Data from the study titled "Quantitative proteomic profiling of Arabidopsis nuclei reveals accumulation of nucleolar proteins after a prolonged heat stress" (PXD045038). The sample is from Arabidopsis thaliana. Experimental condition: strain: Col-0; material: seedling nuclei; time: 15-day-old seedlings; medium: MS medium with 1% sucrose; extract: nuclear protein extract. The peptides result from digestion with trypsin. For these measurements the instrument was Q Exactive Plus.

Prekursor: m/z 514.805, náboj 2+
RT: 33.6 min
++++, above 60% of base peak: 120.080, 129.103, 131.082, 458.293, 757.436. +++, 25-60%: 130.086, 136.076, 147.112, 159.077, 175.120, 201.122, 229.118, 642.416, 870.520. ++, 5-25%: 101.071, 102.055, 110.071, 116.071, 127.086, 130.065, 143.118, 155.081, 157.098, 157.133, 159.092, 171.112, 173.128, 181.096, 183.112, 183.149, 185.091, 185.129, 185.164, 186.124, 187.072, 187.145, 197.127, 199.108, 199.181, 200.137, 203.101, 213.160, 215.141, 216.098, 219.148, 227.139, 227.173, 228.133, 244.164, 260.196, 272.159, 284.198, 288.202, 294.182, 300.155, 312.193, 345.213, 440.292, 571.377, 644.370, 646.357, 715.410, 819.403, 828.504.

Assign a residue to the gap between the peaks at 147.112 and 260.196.
A gap of 113.084 fits leucine or isoleucine (L/I), residue mass 113.084.

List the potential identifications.
SAIDALPTIK (firm, 99%)

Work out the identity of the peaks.
y1-H2O = 129.103, y1-NH3 = 130.086, a2 = 131.082, y1 = 147.112, b2 = 159.077, a3 = 244.164, y2 = 260.196, b3 = 272.159, internal-LPT-H2O = 294.182, internal-AID = 300.155, internal-LPT = 312.193, y4-H2O = 440.292, y4 = 458.293, y5 = 571.377, y6 = 642.416, y7 = 757.436, y8 = 870.520

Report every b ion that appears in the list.
b2 and b3.

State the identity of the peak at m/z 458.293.
It is y4 at m/z 458.293: the last 4 residues (PTIK), charge 1+.

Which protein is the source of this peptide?
Probable E3 ubiquitin-protein ligase RHC1A (RHC1A, O22197), residues 168 to 177 (shared; other genes: 2).